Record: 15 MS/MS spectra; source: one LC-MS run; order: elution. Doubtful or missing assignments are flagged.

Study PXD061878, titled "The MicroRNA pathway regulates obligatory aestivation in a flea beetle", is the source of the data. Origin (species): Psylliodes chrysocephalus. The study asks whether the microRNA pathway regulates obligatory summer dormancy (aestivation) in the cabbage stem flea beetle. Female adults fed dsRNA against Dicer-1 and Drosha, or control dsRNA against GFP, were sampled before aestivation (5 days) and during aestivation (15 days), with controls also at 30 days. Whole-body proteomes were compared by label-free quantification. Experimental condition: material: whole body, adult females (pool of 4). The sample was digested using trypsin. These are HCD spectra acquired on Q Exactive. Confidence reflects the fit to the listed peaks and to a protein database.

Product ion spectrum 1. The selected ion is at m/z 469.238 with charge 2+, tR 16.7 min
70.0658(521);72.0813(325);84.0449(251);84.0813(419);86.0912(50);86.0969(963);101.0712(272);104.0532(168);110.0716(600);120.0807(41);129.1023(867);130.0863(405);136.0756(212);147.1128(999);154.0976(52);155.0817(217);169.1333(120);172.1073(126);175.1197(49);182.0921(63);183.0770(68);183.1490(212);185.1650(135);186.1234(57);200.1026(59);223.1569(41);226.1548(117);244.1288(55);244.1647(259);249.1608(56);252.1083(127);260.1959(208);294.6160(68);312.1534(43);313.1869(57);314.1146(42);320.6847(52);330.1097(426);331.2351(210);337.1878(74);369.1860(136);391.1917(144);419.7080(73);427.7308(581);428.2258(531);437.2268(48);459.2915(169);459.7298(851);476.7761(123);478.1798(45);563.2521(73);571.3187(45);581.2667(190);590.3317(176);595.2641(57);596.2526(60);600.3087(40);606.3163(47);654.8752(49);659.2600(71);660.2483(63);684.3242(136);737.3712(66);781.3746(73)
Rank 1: QAM[Oxidation]MQALK selected as M+1
Assignment confidence: highly likely, 90%
Other contenders: QAMM[Oxidation]QALK selected as M+1 [less likely, 5%]
Mods: oxidation on M3
Molecular formula: C38H69N11O12S2
Cleavages seen: 6 of 7
Protein's organism: Psylliodes chrysocephalus
Annotation (best match): 84.04 Imm-Q-NH3, 84.08 Imm-K-NH3, 86.10 Imm-L/I, 101.07 a1, 104.05 Imm-M, 129.10 y1-H2O, 130.09 y1-NH3, 147.11 y1, 172.11 a2, 182.09 b2-H2O, 183.08 b2-NH3, 200.10 b2, 260.20 y2, 313.19 internal QAL, 330.11 b3-NH3, 331.24 y3, 337.19 y6-CH4SO++, 369.19 y6++, 459.29 y4, 459.73 precursor-H2O++, 478.18 b4, 590.33 y5, 659.26 b6-H2O, 660.25 b6-NH3, 737.37 y6

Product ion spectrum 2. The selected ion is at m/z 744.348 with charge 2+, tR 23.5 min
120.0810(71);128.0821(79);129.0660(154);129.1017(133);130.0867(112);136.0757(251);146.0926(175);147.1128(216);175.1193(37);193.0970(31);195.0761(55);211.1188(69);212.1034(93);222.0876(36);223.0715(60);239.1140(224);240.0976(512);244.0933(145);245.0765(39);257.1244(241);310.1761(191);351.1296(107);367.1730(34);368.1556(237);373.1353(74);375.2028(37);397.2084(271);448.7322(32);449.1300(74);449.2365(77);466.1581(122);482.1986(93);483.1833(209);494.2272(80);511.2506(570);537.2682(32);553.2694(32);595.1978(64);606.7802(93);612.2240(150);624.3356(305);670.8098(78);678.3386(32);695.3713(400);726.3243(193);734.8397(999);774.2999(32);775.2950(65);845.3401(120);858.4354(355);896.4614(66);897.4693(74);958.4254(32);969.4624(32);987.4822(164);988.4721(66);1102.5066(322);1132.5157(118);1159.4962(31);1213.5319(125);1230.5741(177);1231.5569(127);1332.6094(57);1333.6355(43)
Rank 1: QQQDEYAINSYK selected as M+1
Assignment confidence: almost certain, 99%
Mods: none
Molecular formula: C64H95N17O24
Cleavages seen: 10 of 11
Protein's organism: Psylliodes chrysocephalus
Annotation: 129.10 y1-H2O, 130.09 y1-NH3, 136.08 Imm-Y, 147.11 y1, 239.11 b2-H2O, 240.10 b2-NH3, 244.09 internal QD, 245.08 internal DE, 257.12 b2, 310.18 y2, 367.17 b3-H2O, 368.16 b3-NH3, 373.14 internal QDE, 397.21 y3, 482.20 b4-H2O, 483.18 b4-NH3, 494.23 y4-NH3, 511.25 y4, 606.78 y10-H2O++, 612.22 b5-NH3, 624.34 y5, 670.81 y11-H2O++, 695.37 y6, 734.84 precursor-H2O++, 774.30 b6-H2O, 775.30 b6-NH3, 845.34 b7-H2O, 858.44 y7, 958.43 b8-H2O, 969.46 y8-H2O, 987.48 y8, 1102.51 y9, 1159.50 b10-H2O, 1213.53 y10-NH3, 1230.57 y10

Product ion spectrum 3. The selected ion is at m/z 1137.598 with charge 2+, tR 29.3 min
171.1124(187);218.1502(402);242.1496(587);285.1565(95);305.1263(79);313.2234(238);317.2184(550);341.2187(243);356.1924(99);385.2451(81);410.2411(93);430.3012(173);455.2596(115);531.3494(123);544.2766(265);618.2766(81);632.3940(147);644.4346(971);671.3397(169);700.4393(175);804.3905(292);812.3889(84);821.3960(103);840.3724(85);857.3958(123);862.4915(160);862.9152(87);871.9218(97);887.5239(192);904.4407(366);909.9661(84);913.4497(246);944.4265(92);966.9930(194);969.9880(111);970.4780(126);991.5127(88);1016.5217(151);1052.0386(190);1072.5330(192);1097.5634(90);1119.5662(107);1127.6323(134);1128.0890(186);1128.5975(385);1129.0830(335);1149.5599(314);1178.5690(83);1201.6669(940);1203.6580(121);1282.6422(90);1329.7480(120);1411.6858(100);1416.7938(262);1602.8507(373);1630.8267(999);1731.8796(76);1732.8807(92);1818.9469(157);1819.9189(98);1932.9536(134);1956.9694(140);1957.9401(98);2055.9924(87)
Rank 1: VAAVNSEGESKPLETETTIVAK selected as M+1
Assignment confidence: almost certain, 99%
Mods: none
Molecular formula: C97H165N25O37
Cleavages seen: 16 of 21
Protein's organism: Psylliodes chrysocephalus
Annotation: 171.11 b2, 218.15 y2, 242.15 b3, 285.16 internal AVN, 313.22 a4, 317.22 y3, 341.22 b4, 356.19 internal AAVN, 385.25 internal TIVA, 430.30 y4, 455.26 b5, 531.35 y5, 632.39 y6, 671.34 b7, 812.39 b16-H2O++, 821.40 b16++, 840.37 b9-NH3, 857.40 b9, 862.49 y8, 862.92 b17-H2O++, 871.92 b17++, 909.97 y17++, 913.45 b18-H2O++, 944.43 b10, 966.99 y18++, 969.99 b19-H2O++, 970.48 b19-NH3++, 991.51 y9, 1016.52 y19++, 1052.04 y20++, 1072.53 b11, 1128.09 precursor-H2O++, 1128.60 precursor-NH3++, 1201.67 y11, 1282.64 b13, 1329.75 y12, 1411.69 b14, 1416.79 y13, 1602.85 y15, 1731.88 y16, 1732.88 y16 iso1, 1818.95 y17, 1932.95 y18, 1956.97 b19

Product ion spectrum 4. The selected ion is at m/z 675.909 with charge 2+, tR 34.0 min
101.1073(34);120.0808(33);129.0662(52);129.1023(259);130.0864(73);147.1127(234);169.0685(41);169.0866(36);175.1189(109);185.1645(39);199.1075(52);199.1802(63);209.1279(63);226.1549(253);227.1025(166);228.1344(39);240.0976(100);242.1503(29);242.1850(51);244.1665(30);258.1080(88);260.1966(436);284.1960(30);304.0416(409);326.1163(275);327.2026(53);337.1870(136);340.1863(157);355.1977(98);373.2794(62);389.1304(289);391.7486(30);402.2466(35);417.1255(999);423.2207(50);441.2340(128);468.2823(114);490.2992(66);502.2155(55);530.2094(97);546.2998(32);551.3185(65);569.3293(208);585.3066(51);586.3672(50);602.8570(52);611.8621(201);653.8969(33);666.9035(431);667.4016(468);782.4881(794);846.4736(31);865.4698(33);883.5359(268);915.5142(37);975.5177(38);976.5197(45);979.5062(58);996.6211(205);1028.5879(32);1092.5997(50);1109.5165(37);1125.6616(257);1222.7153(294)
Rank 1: KPELTPVAIVAGR
Assignment confidence: more likely than not, 75%
Other contenders: another sequence or form [less likely, 25%]
Annotation: 101.11 a1, 129.07 internal AG, 175.12 y1, 199.11 internal TP, 209.13 b2-NH3, 226.15 b2, 227.10 internal PE, 228.13 internal VAG, 284.20 internal VAI, 327.20 a3, 337.19 b3-H2O, 340.19 internal PEL, 355.20 b3, 391.75 y8++, 402.25 y4, 441.23 internal PELT, 468.28 b4, 490.30 y10-NH3++, 551.32 b5-H2O, 569.33 b5, 586.37 y6, 602.86 y12-H2O++, 611.86 y12++, 666.90 precursor-H2O++, 667.40 precursor-NH3++, 782.49 y8, 883.54 y9, 996.62 y10, 1125.66 y11, 1222.72 y12

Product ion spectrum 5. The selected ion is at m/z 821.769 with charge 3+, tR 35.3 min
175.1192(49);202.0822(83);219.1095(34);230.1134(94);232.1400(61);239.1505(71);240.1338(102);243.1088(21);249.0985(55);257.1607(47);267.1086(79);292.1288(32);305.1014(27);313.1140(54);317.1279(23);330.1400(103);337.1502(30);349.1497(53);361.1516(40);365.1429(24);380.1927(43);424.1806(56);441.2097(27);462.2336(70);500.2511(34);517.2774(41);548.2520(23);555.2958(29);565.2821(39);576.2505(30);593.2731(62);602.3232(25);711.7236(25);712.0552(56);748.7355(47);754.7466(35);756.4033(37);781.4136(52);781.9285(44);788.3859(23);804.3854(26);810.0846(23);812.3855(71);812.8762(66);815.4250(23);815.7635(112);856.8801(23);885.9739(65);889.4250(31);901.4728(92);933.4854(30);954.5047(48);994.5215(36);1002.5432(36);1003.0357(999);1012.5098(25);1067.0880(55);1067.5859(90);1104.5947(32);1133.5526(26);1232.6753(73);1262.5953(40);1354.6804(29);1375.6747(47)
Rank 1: SNQKPHFIRPLQDLGELQEGR selected as M+1
Assignment confidence: almost certain, 99%
Mods: none
Molecular formula: C107H172N34O33
Cleavages seen: 11 of 20
Protein's organism: Psylliodes chrysocephalus
Annotation: 175.12 y1, 202.08 b2, 232.14 y2, 243.11 internal NQ, 257.16 internal QK, 313.11 b3-NH3, 330.14 b3, 441.21 b4-NH3, 555.30 b5, 602.32 y5, 711.72 y18+++, 712.06 y18+++ iso1, 781.41 b13++, 788.39 y7, 815.43 precursor-H2O+++, 815.76 precursor-NH3+++, 885.97 y15++, 901.47 y8, 954.50 y16++, 994.52 y17-NH3++, 1003.04 y17++, 1067.09 y18++, 1067.59 y18++ iso1, 1354.68 y12

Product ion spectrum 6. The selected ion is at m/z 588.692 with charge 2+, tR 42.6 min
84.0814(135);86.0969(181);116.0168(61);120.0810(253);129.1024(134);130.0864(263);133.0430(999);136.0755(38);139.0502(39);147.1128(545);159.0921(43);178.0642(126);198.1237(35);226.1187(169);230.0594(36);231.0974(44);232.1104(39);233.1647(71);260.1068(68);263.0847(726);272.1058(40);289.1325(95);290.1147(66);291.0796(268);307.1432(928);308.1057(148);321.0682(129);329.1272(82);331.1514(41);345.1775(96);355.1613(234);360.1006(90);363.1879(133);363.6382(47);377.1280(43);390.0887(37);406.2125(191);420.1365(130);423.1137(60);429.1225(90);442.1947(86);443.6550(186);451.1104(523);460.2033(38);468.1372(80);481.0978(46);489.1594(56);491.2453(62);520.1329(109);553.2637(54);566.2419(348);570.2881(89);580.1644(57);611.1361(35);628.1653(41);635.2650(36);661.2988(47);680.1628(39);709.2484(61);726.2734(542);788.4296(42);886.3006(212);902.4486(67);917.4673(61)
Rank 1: C[Pyro-carbamidomethyl]FC[Carbamidomethyl]C[Carbamidomethyl]C[Carbamidomethyl]VC[Carbamidomethyl]K
Assignment confidence: more likely than not, 75%
Other contenders: another sequence or form [less likely, 25%]
Annotation: 84.08 Imm-K-NH3, 116.02 a1, 120.08 Imm-F, 129.10 y1-H2O, 130.09 y1-NH3, 133.04 Imm-C(cam), 147.11 y1, 232.11 internal C[Carbamidomethyl]V-CO, 260.11 internal C[Carbamidomethyl]V, 263.08 a2, 289.13 y2-H2O, 290.11 y2-NH3, 291.08 b2, 307.14 y2, 308.11 internal FC[Carbamidomethyl], 321.07 internal C[Carbamidomethyl]C[Carbamidomethyl], 363.64 y5++, 406.21 y3, 420.14 internal C[Carbamidomethyl]C[Carbamidomethyl]V, 423.11 a3, 443.66 y6++, 451.11 b3, 468.14 internal FC[Carbamidomethyl]C[Carbamidomethyl], 481.10 internal C[Carbamidomethyl]C[Carbamidomethyl]C[Carbamidomethyl], 566.24 y4, 580.16 internal C[Carbamidomethyl]C[Carbamidomethyl]C[Carbamidomethyl]V, 611.14 b4, 628.17 internal FC[Carbamidomethyl]C[Carbamidomethyl]C[Carbamidomethyl], 709.25 y5-NH3, 726.27 y5, 886.30 y6

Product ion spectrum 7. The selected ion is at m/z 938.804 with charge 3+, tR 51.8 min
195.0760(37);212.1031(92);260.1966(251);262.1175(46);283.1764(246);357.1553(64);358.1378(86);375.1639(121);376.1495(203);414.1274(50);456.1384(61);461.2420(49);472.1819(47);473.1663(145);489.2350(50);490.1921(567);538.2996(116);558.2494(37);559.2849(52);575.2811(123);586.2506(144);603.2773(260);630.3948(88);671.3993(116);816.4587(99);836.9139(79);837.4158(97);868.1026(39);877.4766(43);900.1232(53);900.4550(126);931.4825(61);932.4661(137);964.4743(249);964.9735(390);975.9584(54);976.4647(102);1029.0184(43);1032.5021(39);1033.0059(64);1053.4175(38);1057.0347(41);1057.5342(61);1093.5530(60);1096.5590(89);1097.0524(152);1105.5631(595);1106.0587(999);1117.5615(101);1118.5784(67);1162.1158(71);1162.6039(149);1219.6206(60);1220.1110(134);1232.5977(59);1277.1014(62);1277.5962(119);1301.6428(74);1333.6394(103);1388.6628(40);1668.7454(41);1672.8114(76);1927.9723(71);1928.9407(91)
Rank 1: NPYDIPGKPGTPEITDWDADRVDLK selected as M+2
Assignment confidence: almost certain, 99%
Mods: none
Molecular formula: C125H190N32O42
Cleavages seen: 15 of 24
Protein's organism: Psylliodes chrysocephalus
Annotation: 195.08 b2-NH3, 212.10 b2, 260.20 y2, 283.18 internal PGK, 357.16 b3-H2O, 358.14 b3-NH3, 375.16 b3, 376.15 internal PYD, 472.18 b4-H2O, 473.17 b4-NH3, 489.24 internal PYDI, 490.19 b4, 538.30 internal PGKPGT, 559.28 y9++, 575.28 a5, 586.25 b5-NH3, 603.28 b5, 630.39 y5, 816.46 y7, 836.91 y14++, 837.42 y14++ iso1, 900.12 y24+++, 900.46 y24+++ iso1, 931.48 y8, 932.47 precursor-NH3+++, 964.47 y17++, 964.97 y17++ iso1, 1057.03 y19++, 1057.53 y19++ iso1, 1096.56 y20-H2O++, 1097.05 y20-NH3++, 1105.56 y20++, 1106.06 y20++ iso1, 1117.56 y9, 1162.12 y21++, 1219.62 y22++, 1232.60 y10, 1277.10 b23++, 1277.60 b23++ iso1, 1333.64 y11, 1672.81 y14

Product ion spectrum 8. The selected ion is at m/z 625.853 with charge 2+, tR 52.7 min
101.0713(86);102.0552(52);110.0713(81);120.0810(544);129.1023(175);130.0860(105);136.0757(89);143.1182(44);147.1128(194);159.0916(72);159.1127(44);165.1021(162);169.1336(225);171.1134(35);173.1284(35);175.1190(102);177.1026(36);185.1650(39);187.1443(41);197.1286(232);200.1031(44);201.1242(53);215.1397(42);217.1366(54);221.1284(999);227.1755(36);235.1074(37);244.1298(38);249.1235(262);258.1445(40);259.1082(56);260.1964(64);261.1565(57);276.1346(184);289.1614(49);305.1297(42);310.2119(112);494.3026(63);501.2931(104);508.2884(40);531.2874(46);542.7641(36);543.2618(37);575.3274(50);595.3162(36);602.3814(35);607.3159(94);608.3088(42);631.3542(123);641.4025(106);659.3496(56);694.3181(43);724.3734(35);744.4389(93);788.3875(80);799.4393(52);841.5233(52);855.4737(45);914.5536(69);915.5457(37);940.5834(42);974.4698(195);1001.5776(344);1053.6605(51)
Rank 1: TFSGLIHSFLK selected as M+1
Assignment confidence: almost certain, 99%
Mods: none
Molecular formula: C60H92N14O15
Cleavages seen: 7 of 10
Protein's organism: Psylliodes chrysocephalus
Annotation: 110.07 Imm-H, 120.08 Imm-F, 129.10 y1-H2O, 130.09 y1-NH3, 143.12 internal GL-CO, 147.11 y1, 171.11 internal GL, 221.13 a2, 227.18 internal LI, 235.11 internal FS, 249.12 b2, 258.14 internal SGL, 260.20 y2, 494.30 y4, 501.29 y9++, 631.35 y5, 744.44 y6, 914.55 y8, 1001.58 y9

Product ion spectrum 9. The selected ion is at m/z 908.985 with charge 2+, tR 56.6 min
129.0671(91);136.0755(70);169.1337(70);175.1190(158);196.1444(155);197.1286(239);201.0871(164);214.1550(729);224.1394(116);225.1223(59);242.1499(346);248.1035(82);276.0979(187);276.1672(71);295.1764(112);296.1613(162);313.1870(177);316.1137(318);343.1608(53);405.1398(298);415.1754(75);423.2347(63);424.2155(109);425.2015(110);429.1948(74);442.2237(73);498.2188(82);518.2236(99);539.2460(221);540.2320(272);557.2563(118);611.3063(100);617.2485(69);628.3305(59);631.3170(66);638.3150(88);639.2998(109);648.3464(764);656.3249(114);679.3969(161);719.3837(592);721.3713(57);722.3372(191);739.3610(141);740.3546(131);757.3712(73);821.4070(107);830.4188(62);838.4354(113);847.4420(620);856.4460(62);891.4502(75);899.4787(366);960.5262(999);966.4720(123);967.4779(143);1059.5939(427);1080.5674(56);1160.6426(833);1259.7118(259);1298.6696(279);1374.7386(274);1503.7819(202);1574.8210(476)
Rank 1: QIAEDVTVLQAPQFTR selected as M+1
Assignment confidence: almost certain, 99%
Mods: none
Molecular formula: C80H130N22O26
Cleavages seen: 13 of 15
Protein's organism: Psylliodes chrysocephalus
Annotation: 175.12 y1, 201.09 internal AE, 214.16 a2, 224.14 b2-H2O, 225.12 b2-NH3, 242.15 b2, 276.17 y2, 295.18 b3-H2O, 296.16 b3-NH3, 313.19 b3, 316.11 internal AED, 423.23 y3, 424.22 b4-H2O, 425.20 b4-NH3, 429.19 internal IAED, 539.25 b5-H2O, 540.23 b5-NH3, 557.26 b5, 628.33 a6, 631.32 y5-NH3, 638.32 b6-H2O, 639.30 b6-NH3, 648.35 y5, 656.32 b6, 719.38 y6, 739.36 b7-H2O, 757.37 b7, 830.42 y7-NH3, 838.44 b8-H2O, 847.44 y7, 856.45 b8, 899.48 precursor-H2O++, 960.53 y8, 1059.59 y9, 1160.64 y10, 1259.71 y11, 1374.74 y12, 1503.78 y13, 1574.82 y14

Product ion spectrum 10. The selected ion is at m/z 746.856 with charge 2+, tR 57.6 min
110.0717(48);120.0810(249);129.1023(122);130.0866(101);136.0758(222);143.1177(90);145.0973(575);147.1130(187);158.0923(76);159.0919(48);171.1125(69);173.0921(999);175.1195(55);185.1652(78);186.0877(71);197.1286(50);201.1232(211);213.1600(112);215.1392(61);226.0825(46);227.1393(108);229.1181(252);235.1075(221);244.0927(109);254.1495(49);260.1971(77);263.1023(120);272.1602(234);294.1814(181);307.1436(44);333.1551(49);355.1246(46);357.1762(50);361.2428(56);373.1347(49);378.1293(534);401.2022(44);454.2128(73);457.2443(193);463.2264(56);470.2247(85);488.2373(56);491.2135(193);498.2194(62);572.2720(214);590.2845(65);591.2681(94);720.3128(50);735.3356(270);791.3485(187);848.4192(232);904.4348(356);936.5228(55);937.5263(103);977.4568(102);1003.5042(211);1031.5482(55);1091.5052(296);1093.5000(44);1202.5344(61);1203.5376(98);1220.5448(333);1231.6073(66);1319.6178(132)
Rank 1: TAVENELYDYFK selected as M+1
Assignment confidence: almost certain, 99%
Mods: none
Molecular formula: C69H98N14O23
Cleavages seen: 10 of 11
Protein's organism: Psylliodes chrysocephalus
Annotation: 120.08 Imm-F, 129.10 y1-H2O, 130.09 y1-NH3, 136.08 Imm-Y, 143.12 internal AV-CO, 145.10 a2, 147.11 y1, 171.11 internal AV, 173.09 b2, 201.12 internal VE-CO, 226.08 internal EN-H2O, 229.12 internal VE, 244.09 internal EN, 254.15 b3-H2O, 272.16 b3, 294.18 y2, 355.12 internal ENE-H2O, 357.18 internal NEL, 373.13 internal ENE, 401.20 b4, 457.24 y3, 498.22 b5-NH3, 572.27 y4, 735.34 y5, 848.42 y6, 977.46 y7, 1091.51 y8, 1202.53 y9-H2O, 1203.54 y9-H2O iso1, 1220.54 y9, 1319.62 y10

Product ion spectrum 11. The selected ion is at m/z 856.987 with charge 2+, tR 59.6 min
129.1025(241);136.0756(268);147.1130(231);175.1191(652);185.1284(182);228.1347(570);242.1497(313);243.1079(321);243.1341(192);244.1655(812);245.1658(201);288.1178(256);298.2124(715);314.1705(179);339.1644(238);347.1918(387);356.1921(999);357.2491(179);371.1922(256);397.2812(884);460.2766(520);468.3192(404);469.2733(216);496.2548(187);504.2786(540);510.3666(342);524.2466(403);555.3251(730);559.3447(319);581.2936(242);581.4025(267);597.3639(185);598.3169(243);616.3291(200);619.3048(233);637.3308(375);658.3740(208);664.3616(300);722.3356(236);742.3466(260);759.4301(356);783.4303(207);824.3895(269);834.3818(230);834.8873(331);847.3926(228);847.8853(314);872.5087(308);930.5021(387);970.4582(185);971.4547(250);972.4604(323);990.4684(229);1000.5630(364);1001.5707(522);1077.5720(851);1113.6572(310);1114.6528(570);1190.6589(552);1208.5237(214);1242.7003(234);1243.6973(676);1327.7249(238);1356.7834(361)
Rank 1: LNQLEIQLTATELPK selected as M+2
Assignment confidence: almost certain, 99%
Mods: none
Molecular formula: C76H131N19O25
Cleavages seen: 11 of 14
Protein's organism: Psylliodes chrysocephalus
Annotation: 129.10 y1-H2O, 147.11 y1, 228.13 b2, 244.17 y2, 339.16 b3-NH3, 356.19 b3, 357.25 y3, 371.19 internal QLE, 469.27 b4, 581.29 b5-NH3, 598.32 b5, 658.37 y6, 759.43 y7, 872.51 y8, 1000.56 y9, 1001.57 y9 iso1, 1113.66 y10, 1114.65 y10 iso1, 1242.70 y11, 1243.70 y11 iso1

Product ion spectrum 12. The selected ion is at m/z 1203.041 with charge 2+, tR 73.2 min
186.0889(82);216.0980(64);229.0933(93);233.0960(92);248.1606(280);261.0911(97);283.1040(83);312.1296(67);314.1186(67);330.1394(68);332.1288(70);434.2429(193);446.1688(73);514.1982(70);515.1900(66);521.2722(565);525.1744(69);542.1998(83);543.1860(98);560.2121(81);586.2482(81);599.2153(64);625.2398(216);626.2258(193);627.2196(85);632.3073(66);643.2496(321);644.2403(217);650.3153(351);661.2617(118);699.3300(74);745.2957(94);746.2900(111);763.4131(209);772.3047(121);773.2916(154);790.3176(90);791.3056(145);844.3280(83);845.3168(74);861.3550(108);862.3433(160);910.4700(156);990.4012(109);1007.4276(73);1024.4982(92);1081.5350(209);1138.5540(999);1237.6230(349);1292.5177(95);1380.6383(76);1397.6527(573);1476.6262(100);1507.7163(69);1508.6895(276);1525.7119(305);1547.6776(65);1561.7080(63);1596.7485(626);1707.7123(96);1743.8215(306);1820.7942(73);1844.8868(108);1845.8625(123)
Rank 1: EMANNTFAQC[Carbamidomethyl]VGGNFLESWTK selected as M+1
Assignment confidence: almost certain, 99%
Mods: carbamidomethylation on C10
Molecular formula: C104H154N28O34S2
Cleavages seen: 16 of 20
Protein's organism: Psylliodes chrysocephalus
Annotation: 186.09 internal AN, 216.10 internal NT, 229.09 internal NN, 233.10 a2, 248.16 y2, 261.09 b2, 312.13 internal NNT-H2O, 314.12 b3-H2O, 330.14 internal NNT, 332.13 b3, 434.24 y3, 446.17 b4, 521.27 y4, 542.20 b5-H2O, 543.19 b5-NH3, 560.21 b5, 632.31 y5-H2O, 643.25 b6-H2O, 644.24 b6-NH3, 650.32 y5, 661.26 b6, 699.33 y12++, 790.32 b7-H2O, 791.31 b7-NH3, 861.36 b8-H2O, 862.34 b8-NH3, 910.47 y7, 990.40 b9-NH3, 1007.43 b9, 1081.54 y9, 1138.55 y10, 1237.62 y11, 1380.64 y12-NH3, 1397.65 y12, 1507.72 y13-H2O, 1508.69 y13-NH3, 1525.71 y13, 1596.75 y14, 1743.82 y15

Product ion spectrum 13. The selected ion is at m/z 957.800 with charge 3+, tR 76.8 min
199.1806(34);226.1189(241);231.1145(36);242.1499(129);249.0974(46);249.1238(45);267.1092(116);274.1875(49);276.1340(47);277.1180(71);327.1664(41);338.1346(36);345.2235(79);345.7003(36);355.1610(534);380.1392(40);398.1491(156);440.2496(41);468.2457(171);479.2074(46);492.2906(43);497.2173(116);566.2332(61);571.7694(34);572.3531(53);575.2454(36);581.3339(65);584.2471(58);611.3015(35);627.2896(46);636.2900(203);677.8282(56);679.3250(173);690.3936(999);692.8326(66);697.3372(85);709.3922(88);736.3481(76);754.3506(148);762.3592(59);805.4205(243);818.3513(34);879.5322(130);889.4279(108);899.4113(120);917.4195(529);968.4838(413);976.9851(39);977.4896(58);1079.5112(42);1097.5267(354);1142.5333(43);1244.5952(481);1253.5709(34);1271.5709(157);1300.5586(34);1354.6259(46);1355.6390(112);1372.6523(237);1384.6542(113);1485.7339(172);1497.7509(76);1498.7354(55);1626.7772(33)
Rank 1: EHMVSIGYPQEILQFEYDPTFAVR selected as M+2
Assignment confidence: almost certain, 99%
Mods: none
Molecular formula: C132H193N31O39S
Cleavages seen: 19 of 23
Protein's organism: Psylliodes chrysocephalus
Annotation: 226.12 internal PQ, 231.11 internal MV, 242.15 internal LQ, 249.10 b2-H2O, 249.12 internal TF, 267.11 b2, 274.19 y2, 276.13 internal QF, 277.12 internal FE, 345.22 y3, 345.70 y6++, 355.16 internal PQE, 380.14 b3-H2O, 398.15 b3, 468.25 internal PQEI, 479.21 b4-H2O, 492.29 y4, 497.22 b4, 571.77 b10++, 581.33 internal PQEIL, 584.25 b5, 627.29 b11-H2O++, 636.29 b11++, 677.83 y11-H2O++, 679.33 b6-H2O, 690.39 y6, 692.83 b12++, 697.34 b6, 709.39 internal PQEILQ, 736.35 b7-H2O, 754.35 b7, 805.42 y7, 889.43 a8, 899.41 b8-H2O, 917.42 b8, 968.48 y8, 976.99 y16++, 977.49 y16++ iso1, 1079.51 y9-H2O, 1097.53 y9, 1142.53 b10, 1244.60 y10, 1253.57 b11-H2O, 1271.57 b11, 1355.64 y11-NH3, 1372.65 y11, 1384.65 b12, 1485.73 y12, 1497.75 b13

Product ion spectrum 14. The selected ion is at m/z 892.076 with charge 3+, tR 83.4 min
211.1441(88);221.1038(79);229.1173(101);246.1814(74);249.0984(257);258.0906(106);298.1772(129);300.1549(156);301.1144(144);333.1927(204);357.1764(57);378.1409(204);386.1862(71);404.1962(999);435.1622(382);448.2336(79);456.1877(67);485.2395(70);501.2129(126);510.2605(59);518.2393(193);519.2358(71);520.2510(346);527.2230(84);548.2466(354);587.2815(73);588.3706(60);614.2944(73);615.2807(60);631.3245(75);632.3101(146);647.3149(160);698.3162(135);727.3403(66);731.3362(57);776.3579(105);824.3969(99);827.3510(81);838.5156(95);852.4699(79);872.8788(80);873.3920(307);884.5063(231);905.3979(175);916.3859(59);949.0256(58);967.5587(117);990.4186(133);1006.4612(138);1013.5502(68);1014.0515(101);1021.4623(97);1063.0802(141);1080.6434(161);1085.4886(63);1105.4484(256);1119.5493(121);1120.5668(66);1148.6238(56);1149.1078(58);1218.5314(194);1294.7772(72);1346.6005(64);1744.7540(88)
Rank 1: GQDLAFPLSPDWQIDYESYDWK selected as M+1
Assignment confidence: almost certain, 99%
Mods: none
Molecular formula: C125H169N27O39
Cleavages seen: 12 of 21
Protein's organism: Psylliodes chrysocephalus
Annotation: 298.18 internal PLS, 300.15 internal DLA, 301.11 b3, 333.19 y2, 357.18 internal QDL, 485.24 b5, 527.22 internal PDWQ, 614.29 b6-H2O, 615.28 b6-NH3, 632.31 b6, 698.32 y5, 827.35 y6, 872.88 y13++, 916.39 y14++, 990.42 y7, 1021.46 y16++, 1105.45 y8, 1218.53 y9, 1346.60 y10, 1744.75 y13

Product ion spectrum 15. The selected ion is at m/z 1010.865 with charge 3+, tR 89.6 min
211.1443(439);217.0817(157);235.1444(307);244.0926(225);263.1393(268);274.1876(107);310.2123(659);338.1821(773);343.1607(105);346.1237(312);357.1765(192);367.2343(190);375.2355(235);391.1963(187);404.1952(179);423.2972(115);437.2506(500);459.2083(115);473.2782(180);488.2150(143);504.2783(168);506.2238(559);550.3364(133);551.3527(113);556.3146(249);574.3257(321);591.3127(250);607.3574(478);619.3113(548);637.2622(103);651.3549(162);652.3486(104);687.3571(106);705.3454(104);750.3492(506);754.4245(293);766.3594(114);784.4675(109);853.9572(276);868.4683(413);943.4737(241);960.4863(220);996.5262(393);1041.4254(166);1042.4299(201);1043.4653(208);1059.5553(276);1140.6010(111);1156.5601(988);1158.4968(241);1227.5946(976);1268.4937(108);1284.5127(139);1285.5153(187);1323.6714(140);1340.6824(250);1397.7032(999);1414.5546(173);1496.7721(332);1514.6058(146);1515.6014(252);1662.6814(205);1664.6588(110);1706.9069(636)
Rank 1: YVQDIMPIVYTPIVGLAC[Carbamidomethyl]QNFGLVYR selected as M+1
Assignment confidence: almost certain, 99%
Mods: carbamidomethylation on C18
Molecular formula: C141H217N33O37S2
Cleavages seen: 20 of 25
Protein's organism: Psylliodes chrysocephalus
Annotation: 211.14 internal PI, 235.14 a2, 244.09 internal QD, 263.14 b2, 310.21 internal PIV, 338.18 y2, 343.16 internal VQD, 357.18 internal QDI, 367.23 internal PIVG, 391.20 b3, 437.25 y3, 473.28 internal PIVY, 488.22 b4-H2O, 506.22 b4, 550.34 y4, 551.35 internal PIVGLA, 574.33 internal PIVYT, 591.31 a5, 607.36 y5, 619.31 b5, 750.35 b6, 754.42 y6, 853.96 y15++, 868.47 y7, 960.49 b8, 996.53 y8, 1059.56 b9, 1156.56 y9, 1227.59 y10, 1323.67 b11, 1340.68 y11, 1397.70 y12, 1496.77 y13, 1706.91 y15